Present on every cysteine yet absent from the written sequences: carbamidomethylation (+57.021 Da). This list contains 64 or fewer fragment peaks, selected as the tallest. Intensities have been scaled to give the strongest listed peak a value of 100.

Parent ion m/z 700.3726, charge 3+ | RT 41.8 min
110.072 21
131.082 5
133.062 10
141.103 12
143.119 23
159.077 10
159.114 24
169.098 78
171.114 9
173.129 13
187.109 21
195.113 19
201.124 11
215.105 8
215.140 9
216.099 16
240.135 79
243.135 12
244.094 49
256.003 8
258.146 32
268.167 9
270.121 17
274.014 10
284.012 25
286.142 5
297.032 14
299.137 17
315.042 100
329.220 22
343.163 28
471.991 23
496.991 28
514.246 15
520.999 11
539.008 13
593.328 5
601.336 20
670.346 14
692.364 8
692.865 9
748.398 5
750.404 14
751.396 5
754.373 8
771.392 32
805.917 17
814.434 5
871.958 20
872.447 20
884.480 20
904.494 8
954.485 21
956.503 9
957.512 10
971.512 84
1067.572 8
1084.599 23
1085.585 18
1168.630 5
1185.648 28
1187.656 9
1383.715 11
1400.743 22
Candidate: VSAVDQVSQTISLTRPFHN, probability 99%
Modified residues: none; Elemental formula: C91H147N27O30; Theoretical neutral mass: 2098.0807 Da; Mass error: +7.3 ppm; Protein: Enhancer of mRNA-decapping protein 3 (EDC3, Q96F86); Protein positions: 25-43; Species: Homo sapiens; Order taken from the database: V1-S2, S8-Q9, P16-F17
Ions assigned: [(110.072, "H immonium"), (131.082, "SA-28 internal"), (133.062, "y1"), (143.119, "AV-28 internal"), (159.077, "SA internal"), (159.114, "a2"), (169.098, "b2-18"), (171.114, "AV internal"), (173.129, "IS-28 internal"), (187.109, "b2"), (201.124, "IS internal"), (215.105, "VD internal"), (215.140, "TI internal"), (216.099, "SQ internal"), (240.135, "b3-18"), (244.094, "DQ internal"), (258.146, "b3"), (270.121, "y2"), (286.142, "AVD internal"), (343.163, "VDQ internal"), (514.246, "y4"), (593.328, "y10^2"), (670.346, "y5"), (692.364, "y12-17^2"), (692.865, "y12-17^2 isotope"), (750.404, "y13^2"), (754.373, "y6-17"), (771.392, "y6"), (805.917, "y14-17^2"), (814.434, "y14^2"), (871.958, "y15^2"), (884.480, "y7"), (954.485, "y8-17"), (971.512, "y8"), (1067.572, "y9-17"), (1084.599, "y9"), (1168.630, "y10-17"), (1185.648, "y10"), (1383.715, "y12-17"), (1400.743, "y12")]

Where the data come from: Material from Homo sapiens was analysed. Peptides were fragmented with HCD.